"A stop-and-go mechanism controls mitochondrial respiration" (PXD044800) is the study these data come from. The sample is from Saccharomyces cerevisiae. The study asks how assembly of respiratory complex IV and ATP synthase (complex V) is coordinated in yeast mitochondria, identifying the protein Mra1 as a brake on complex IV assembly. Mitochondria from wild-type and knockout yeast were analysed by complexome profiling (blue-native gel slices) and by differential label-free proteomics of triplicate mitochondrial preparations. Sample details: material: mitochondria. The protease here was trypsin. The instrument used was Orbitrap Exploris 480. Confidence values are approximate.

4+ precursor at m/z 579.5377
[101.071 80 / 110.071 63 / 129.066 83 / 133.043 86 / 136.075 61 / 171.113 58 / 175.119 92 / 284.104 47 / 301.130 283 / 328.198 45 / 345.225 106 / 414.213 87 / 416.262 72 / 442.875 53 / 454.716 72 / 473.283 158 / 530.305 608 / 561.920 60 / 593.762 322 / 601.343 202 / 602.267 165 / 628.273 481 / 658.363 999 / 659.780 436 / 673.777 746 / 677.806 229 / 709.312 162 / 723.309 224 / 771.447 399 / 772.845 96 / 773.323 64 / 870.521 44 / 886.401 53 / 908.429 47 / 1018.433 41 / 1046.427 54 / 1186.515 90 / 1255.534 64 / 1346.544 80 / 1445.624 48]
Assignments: internal GA-CO (101.071) | H immonium (110.071) | internal GA (129.066) | C(cam) immonium (133.043) | Y immonium (136.075) | internal IG (171.113) | y1+ (175.119) | b2+ (301.130) | y3-NH3+ (328.198) | y3+ (345.225) | b3+ (414.213) | y4+ (416.262) | b7++ (454.716) | y5+ (473.283) | y6+ (530.305) | b9++ (593.762) | y7+ (601.343) | y8+ (658.363) | b10++ (673.777) | b11++ (723.309) | y9+ (771.447) | b12++ (772.845) | y10+ (870.521) | y17-NH3++ (886.401) | b7+ (908.429) | b9+ (1186.515) | b10+ (1346.544) | b11+ (1445.624)
Candidates, best first:
- YHIIDHEYDC[Carbamidomethyl]VVIGAGGAGLR 0.99
Formula: C102H155N29O31S | Error: +2.3 ppm | Share of listed intensity explained: 74% | Bond coverage: 14 of 20 | From protein: Succinate dehydrogenase [ubiquinone] flavoprotein subunit, mitochondrial (SDH1, Q00711) | Position in protein: 46-66 | Organism: Saccharomyces cerevisiae | Precursor neutral mass: 2314.122 Da | Residues whose order the peaks leave open: Y1-H2, I4-E7, Y8-D9, G19-L20